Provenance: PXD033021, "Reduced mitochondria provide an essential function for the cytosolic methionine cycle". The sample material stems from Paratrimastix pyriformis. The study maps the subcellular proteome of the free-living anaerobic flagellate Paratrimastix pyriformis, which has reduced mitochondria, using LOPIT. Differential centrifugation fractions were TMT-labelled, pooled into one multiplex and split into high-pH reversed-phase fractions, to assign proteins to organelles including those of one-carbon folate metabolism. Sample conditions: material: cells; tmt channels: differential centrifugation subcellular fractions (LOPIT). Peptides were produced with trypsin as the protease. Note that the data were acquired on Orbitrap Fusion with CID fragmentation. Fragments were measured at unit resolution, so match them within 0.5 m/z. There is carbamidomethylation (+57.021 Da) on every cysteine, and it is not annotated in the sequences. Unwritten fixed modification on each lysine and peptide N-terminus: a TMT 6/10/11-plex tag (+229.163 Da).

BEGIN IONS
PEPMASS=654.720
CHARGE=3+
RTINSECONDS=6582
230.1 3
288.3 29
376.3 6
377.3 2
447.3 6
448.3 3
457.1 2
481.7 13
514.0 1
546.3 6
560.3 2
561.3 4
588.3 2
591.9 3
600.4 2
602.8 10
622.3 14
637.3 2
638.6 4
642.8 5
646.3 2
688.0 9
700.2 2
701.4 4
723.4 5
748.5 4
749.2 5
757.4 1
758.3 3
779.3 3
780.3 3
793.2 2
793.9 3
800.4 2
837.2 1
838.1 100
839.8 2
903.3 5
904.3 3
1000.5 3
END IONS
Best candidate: FIKDELVAAGGDIR
Conf.: secure
Modifications: only the fixed ones
Chemical formula: C83[13C]8H150N20[15N]2O25
Cleavages seen: 6 of 13
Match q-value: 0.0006
Organism: Paratrimastix pyriformis
Measured neutral mass: 1961.138 Da
Stretches of unproven order: F1-D4, V7-A8, G10-D12, I13-R14
Assigned peaks:
| m/z | ion |
|---|---|
| 288.3 | y2 |
| 588.3 | y6 |
| 758.3 | y8 |
| 1000.5 | y10 |
| 481.7 | b4(2+) |
| 546.3 | b5(2+) |
| 602.8 | b6(2+) |
| 688.0 | b8(2+) |
| 723.4 | b9(2+) |
| 838.1 | b12(2+) |